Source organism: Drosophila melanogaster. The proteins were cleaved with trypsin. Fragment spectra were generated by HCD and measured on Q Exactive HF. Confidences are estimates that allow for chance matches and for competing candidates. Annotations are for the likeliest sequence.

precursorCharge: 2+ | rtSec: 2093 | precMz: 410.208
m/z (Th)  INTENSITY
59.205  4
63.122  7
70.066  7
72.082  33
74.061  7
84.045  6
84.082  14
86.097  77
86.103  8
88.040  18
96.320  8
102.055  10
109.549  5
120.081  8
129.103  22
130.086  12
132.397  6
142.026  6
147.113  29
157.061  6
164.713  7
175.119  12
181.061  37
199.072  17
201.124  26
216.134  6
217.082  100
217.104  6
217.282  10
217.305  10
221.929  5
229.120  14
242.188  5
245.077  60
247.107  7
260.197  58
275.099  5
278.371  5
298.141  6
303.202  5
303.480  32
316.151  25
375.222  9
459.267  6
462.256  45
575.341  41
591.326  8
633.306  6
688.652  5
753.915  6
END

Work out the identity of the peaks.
{"147.113": "y1+", "260.197": "y2+", "375.222": "y3+", "462.256": "y4+", "575.341": "y5+", "245.077": "b2+", "129.103": "y1-H2O+", "130.086": "y1-NH3+", "242.188": "y2-H2O+", "88.040": "a1+", "217.082": "a2+", "201.124": "LS internal", "229.120": "DL internal", "298.141": "LSD-H2O internal", "316.151": "LSD internal", "84.045": "imm. E-H2O", "84.082": "imm. K-NH3", "86.097": "imm. L/I", "102.055": "imm. E"}

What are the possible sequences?
DELSDLK (prob. 99%)

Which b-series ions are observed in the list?
b2.

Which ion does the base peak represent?
The signal at m/z 217.082 is annotated a2+: the first 2 residues (DE), charge 1+, minus CO.